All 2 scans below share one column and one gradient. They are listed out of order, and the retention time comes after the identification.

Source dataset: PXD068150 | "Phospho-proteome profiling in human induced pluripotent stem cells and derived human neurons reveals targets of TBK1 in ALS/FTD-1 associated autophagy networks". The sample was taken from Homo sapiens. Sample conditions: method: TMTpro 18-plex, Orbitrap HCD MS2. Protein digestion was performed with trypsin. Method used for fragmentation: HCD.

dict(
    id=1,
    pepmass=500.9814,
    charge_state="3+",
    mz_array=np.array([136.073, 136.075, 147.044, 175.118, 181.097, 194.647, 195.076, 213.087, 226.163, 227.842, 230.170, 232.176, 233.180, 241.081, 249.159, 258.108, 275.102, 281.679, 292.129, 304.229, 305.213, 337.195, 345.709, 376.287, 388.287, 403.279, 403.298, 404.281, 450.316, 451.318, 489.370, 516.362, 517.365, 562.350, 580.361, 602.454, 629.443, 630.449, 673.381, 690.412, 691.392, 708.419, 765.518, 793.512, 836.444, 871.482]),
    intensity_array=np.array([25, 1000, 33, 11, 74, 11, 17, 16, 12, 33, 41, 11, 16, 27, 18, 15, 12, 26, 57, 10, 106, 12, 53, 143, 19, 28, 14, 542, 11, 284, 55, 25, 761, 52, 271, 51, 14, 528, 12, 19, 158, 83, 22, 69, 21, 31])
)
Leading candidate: (+304.21)-VIIYQEK(+304.21) (99%)
Matched peaks: 451.318 is y1, 226.163 is y1++, 580.361 is y2, 708.419 is y3, 871.482 is y4, 404.281 is b1, 517.365 is b2, 630.449 is b3, 793.512 is b4, 562.350 is y2-H2O, 281.679 is y2-H2O++, 690.412 is y3-H2O, 691.392 is y3-NH3, 345.709 is y3-H2O++, 376.287 is a1, 489.370 is a2, 602.454 is a3, 765.518 is a4, 258.108 is internal QE, 292.129 is internal YQ, 136.075 is imm(Y), 305.213 is cleaved tag
Eluted at 141.9 min

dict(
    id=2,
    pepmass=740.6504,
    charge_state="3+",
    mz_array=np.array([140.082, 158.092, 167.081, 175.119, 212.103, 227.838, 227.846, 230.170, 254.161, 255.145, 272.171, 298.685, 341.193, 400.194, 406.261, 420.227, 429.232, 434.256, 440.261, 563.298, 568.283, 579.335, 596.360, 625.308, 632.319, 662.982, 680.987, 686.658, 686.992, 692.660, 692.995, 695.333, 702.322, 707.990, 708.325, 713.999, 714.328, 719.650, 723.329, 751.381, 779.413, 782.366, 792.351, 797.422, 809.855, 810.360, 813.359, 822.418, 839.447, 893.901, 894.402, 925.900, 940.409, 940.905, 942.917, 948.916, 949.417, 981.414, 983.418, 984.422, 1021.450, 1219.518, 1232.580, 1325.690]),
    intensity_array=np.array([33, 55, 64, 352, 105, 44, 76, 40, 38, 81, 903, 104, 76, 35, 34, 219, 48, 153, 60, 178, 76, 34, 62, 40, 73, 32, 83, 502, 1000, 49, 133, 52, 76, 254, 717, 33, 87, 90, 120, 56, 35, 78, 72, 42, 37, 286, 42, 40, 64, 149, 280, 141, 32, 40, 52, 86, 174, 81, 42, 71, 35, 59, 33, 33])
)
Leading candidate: (+304.21)-EEC(+57.02)SPNM(+15.99)DAGDRVS(+79.97)PR (99%)
Matched peaks: 175.119 is y1, 272.171 is y2, 434.256 is b1, 563.298 is b2, 723.329 is b3, 810.360 is b4, 1021.450 is b6, 158.092 is y1-NH3, 254.161 is y2-H2O, 255.145 is y2-NH3, 341.193 is y3-H3PO4, 440.261 is y4-H3PO4, 596.360 is y5-H3PO4, 298.685 is y5-H3PO4++, 839.447 is y8-H3PO4, 420.227 is y8-H3PO4++, 792.351 is b4-H2O, 1219.518 is b8-CH4SO, 925.900 is b14-H3PO4++, 406.261 is a1, 695.333 is a3, 782.366 is a4, 707.990 is parent-H3PO4+++, 400.194 is internal AGDR
Eluted at 88.1 min